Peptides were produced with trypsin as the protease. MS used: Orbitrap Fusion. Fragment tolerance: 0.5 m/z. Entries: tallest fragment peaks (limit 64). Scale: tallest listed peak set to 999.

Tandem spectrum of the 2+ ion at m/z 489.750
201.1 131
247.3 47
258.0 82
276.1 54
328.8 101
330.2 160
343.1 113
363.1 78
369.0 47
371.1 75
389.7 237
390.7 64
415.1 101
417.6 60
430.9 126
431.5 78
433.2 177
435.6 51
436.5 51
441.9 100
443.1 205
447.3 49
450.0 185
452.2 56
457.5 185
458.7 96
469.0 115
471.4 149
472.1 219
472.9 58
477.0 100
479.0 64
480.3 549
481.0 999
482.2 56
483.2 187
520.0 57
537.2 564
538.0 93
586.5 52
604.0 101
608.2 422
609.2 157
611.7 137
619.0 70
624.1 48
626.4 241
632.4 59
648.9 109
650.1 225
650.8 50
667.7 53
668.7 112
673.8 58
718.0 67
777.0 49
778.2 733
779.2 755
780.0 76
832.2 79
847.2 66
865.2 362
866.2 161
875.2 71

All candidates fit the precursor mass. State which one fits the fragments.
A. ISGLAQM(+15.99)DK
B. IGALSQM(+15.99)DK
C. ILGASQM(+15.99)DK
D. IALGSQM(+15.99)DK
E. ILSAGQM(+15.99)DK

ISGLAQM(+15.99)DK, candidate A.

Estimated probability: 99%
Peak assignments:
- y4, 537.2
- y5, 608.2
- y7, 778.2
- y7^2+, 389.7
- y8, 865.2
- y8^2+, 433.2
- b2, 201.1
- b3, 258.0
- b4, 371.1
- p-H2O^2+, 481.0
- y4 isotope, 538.0
- y5 isotope, 609.2
- y8 isotope, 866.2